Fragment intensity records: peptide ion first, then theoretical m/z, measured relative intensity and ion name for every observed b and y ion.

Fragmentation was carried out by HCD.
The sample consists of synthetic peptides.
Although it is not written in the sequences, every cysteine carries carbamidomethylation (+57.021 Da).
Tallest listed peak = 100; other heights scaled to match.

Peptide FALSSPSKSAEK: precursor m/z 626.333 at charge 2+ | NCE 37
(147.113 | 13) [y1]
(219.113 | 100) [b2]
(276.155 | 4) [y2]
(332.197 | 9) [b3]
(347.193 | 5) [y3]
(373.706 | 17) [y7^2]
(417.222 | 11) [y8^2]
(419.229 | 3) [b4]
(434.225 | 25) [y4]
(460.738 | 7) [y9^2]
(517.280 | 8) [y10^2]
(552.798 | 5) [y11^2]
(562.320 | 11) [y5]
(649.352 | 10) [y6]
(746.404 | 66) [y7]
(833.436 | 29) [y8]
(905.473 | 2) [b9]
(920.468 | 52) [y9]
(1033.552 | 19) [y10]
(1104.589 | 5) [y11]
(1105.552 | 3) [b11]

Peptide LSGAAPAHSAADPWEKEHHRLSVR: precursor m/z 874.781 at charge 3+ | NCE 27
(175.119 | 3) [y1]
(201.123 | 2) [b2]
(258.145 | 2) [b3]
(329.182 | 5) [b4]
(400.219 | 13) [b5]
(452.765 | 6) [y7^2]
(497.272 | 3) [b6]
(568.309 | 3) [b7]
(581.334 | 4) [y9^2]
(705.368 | 7) [b8]
(787.421 | 100) [y12^2]
(792.400 | 4) [b9]
(863.437 | 7) [b10]
(880.453 | 5) [y14^2]
(915.972 | 8) [y15^2]
(959.488 | 23) [y16^2]
(1028.017 | 14) [y17^2]
(1049.501 | 31) [b12]
(1063.536 | 5) [y18^2]
(1112.062 | 66) [y19^2]
(1147.580 | 10) [y20^2]
(1211.610 | 4) [y22^2]
(1255.126 | 3) [y23^2]
(1573.835 | 3) [y12]

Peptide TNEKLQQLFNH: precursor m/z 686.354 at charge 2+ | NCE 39
(156.077 | 100) [y1]
(216.098 | 48) [b2]
(270.120 | 39) [y2]
(345.140 | 18) [b3]
(417.188 | 15) [y3]
(421.722 | 1) [b7^2]
(473.235 | 4) [b4]
(514.288 | 2) [y8^2]
(530.272 | 8) [y4]
(586.320 | 13) [b5]
(658.331 | 2) [y5]
(714.378 | 4) [b6]
(786.389 | 2) [y6]
(842.437 | 3) [b7]
(899.473 | 4) [y7]
(955.521 | 1) [b8]
(1027.568 | 2) [y8]

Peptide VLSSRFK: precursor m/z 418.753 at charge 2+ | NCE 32
(147.113 | 3) [y1]
(213.160 | 10) [b2]
(294.181 | 1) [y2]
(312.677 | 3) [y5^2]
(369.219 | 8) [y6^2]
(537.314 | 7) [y4]
(624.346 | 100) [y5]
(737.430 | 31) [y6]

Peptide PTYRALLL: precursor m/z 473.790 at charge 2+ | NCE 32
(132.102 | 25) [y1]
(199.108 | 9) [b2]
(245.186 | 15) [y2]
(259.640 | 3) [b4^2]
(295.158 | 13) [b5^2]
(351.700 | 36) [b6^2]
(408.242 | 9) [b7^2]
(518.272 | 7) [b4]
(585.408 | 5) [y5]
(589.309 | 19) [b5]
(702.393 | 80) [b6]
(748.472 | 50) [y6]
(815.477 | 35) [b7]
(849.519 | 100) [y7]

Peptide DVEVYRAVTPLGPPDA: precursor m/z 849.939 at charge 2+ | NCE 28
(215.103 | 5) [b2]
(302.135 | 15) [y3]
(344.145 | 9) [b3]
(399.187 | 100) [y4]
(443.214 | 3) [b4]
(456.209 | 47) [y5]
(517.269 | 1) [b9^2]
(565.796 | 2) [b10^2]
(569.293 | 3) [y6]
(650.848 | 5) [b12^2]
(666.346 | 75) [y7]
(699.375 | 3) [b13^2]
(762.378 | 8) [b6]
(767.393 | 40) [y8]
(833.415 | 5) [b7]
(932.484 | 49) [b8]
(937.499 | 2) [y10]
(1033.531 | 82) [b9]
(1093.600 | 6) [y11]
(1243.668 | 46) [b11]
(1256.663 | 10) [y12]
(1300.690 | 72) [b12]
(1355.732 | 3) [y13]
(1397.742 | 1) [b13]
(1484.774 | 2) [y14]